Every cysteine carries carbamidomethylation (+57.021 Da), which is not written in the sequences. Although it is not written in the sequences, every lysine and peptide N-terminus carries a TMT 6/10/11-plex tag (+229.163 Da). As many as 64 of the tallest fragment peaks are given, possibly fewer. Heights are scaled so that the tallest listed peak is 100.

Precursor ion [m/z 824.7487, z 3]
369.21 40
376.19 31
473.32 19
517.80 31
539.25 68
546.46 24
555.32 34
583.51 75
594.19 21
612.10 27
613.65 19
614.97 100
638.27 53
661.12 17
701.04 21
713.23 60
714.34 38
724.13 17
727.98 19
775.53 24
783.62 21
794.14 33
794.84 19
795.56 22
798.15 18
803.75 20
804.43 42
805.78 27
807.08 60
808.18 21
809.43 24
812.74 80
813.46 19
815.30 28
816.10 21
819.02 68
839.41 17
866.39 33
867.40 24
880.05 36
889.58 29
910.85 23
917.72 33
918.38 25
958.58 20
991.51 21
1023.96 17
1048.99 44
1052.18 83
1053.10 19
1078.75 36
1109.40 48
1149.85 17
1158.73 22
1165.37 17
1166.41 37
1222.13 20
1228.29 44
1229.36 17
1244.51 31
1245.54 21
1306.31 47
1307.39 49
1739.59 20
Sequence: SPSSYDNEIVMMNHVYK
Chance of being right: 0.99
Molecular formula: C103[13C]8H172N24[15N]2O33S2; Calculated mass: 2471.2231 Da; Mass error: +0.5 ppm; Explained intensity: 31%; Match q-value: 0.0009; Precursor neutral mass: 2471.224 Da; Order not fixed by the main ion series: P2-D6, N7-E8
Identified fragments: y1 (376.19), a3 (473.32), y2 (539.25), b8-H2O^2 (546.46), b8^2 (555.32), b9^2 (612.10), y3 (638.27), b10^2 (661.12), y4 (775.53), y11-H2O^2 (794.84), y11^2 (803.75), p-H2O^3 (819.02), b6 (866.39), y5 (889.58), b14^2 (917.72), b15-H2O^2 (958.58), b16^2 (1048.99), y16^2 (1078.75), b8 (1109.40)

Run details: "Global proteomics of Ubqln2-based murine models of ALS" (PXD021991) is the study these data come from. The study's record names Homo sapiens and Mus musculus. Recorded for this sample: material: hippocampus; tmt channels: Ubqln2 knockout and wild type littermates mixed; method: TMT10-plex SPS-MS3, Orbitrap Fusion; fraction: 6. The digesting enzyme was trypsin. Precursor fragmentation: CID. Fragment tolerance: 0.5 m/z.